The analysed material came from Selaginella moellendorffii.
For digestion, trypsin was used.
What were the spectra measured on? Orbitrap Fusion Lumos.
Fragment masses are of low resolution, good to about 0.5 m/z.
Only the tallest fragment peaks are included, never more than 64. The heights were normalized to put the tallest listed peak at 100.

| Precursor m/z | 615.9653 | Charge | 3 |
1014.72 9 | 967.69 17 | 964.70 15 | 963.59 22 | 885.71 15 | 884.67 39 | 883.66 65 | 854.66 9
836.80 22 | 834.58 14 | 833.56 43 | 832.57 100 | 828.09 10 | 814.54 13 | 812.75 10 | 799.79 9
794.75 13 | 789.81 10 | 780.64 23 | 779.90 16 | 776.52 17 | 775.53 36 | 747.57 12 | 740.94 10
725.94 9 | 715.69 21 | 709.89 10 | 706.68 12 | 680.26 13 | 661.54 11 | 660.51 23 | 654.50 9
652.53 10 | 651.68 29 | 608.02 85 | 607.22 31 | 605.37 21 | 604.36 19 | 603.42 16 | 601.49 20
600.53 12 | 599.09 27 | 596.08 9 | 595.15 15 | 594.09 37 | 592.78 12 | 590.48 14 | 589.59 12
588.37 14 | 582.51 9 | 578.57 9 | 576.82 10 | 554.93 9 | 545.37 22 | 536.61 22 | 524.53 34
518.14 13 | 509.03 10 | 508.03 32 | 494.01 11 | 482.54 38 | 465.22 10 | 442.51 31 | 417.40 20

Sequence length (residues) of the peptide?
It has 17 residues.

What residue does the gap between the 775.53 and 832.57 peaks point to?
The gap amounts to 57.04; the matching residue is glycine (G) at residue mass 57.02.

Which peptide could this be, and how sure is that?
IHEVVSFAMGDDGAELR
Confidence in the match: 99%

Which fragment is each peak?
417.40: y3, 545.37: y5, 660.51: y6, 775.53: y7, 832.57: y8, 963.59: y9, 482.54: y9++, 518.14: y10++, 883.66: b8, 442.51: b8++, 1014.72: b9, 508.03: b9++, 536.61: b10++, 594.09: b11++, 651.68: b12++, 715.69: b14++, 779.90: b15++, 836.80: b16++, 578.57: b5 or y16+++, 661.54: y6 iso1, 776.52: y7 iso1, 833.56: y8 iso1, 884.67: b8 iso1, 964.70: y9 iso1

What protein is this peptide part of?
Glycosyltransferase (SELMODRAFT_22903, D8SCZ6), residues 407 to 423 (shared; other genes: 1).